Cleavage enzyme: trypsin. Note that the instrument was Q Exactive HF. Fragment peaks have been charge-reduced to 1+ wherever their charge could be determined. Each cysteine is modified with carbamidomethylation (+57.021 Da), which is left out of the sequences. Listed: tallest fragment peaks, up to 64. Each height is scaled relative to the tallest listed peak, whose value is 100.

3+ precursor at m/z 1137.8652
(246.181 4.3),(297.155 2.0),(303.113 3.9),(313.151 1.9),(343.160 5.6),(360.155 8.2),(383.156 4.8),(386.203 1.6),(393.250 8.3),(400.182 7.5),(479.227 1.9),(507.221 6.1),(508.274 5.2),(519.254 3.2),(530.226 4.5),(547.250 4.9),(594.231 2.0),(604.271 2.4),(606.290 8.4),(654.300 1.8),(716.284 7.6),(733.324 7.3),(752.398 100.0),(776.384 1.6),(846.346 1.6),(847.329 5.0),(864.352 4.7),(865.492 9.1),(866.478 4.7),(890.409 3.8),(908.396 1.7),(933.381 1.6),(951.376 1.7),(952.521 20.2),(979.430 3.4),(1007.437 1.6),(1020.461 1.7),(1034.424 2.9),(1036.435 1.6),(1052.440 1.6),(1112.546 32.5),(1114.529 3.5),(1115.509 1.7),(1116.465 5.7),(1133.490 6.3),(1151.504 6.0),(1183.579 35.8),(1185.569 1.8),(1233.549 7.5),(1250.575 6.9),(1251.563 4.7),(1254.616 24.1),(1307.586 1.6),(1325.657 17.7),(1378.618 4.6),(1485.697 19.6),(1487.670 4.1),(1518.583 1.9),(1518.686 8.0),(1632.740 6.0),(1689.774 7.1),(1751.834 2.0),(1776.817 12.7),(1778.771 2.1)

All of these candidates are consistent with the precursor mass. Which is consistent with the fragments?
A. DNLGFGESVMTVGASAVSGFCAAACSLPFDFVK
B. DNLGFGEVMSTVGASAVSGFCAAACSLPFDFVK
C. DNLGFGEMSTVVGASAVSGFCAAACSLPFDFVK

DNLGFGEMSTVVGASAVSGFCAAACSLPFDFVK, labeled C.

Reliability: confident, 99%
Fragment ions: y2 at 246.181, int. CAA at 303.113, b3 at 343.160, int. PFD at 360.155, b4-NH3 at 383.156, y3 at 393.250, b4 at 400.182, int. PFDF at 507.221, y4 at 508.274, a5 at 519.254, b5-NH3 at 530.226, b5 at 547.250, b6 at 604.271, int. PFDFV at 606.290, b7-NH3 at 716.284, b7 at 733.324, y6 at 752.398, b8-H2O at 846.346, b8-NH3 at 847.329, b8 at 864.352, y7 at 865.492, b9-H2O at 933.381, b9 at 951.376, y8 at 952.521, b10-H2O at 1034.424, b10 at 1052.440, y9 at 1112.546, b11-H2O at 1133.490, b11 at 1151.504, y10 at 1183.579, b12-NH3 at 1233.549, b12 at 1250.575, y11 at 1254.616, b13 at 1307.586, y12 at 1325.657, b14 at 1378.618, y13 at 1485.697, b16-H2O at 1518.686, y14 at 1632.740, y15 at 1689.774, y16 at 1776.817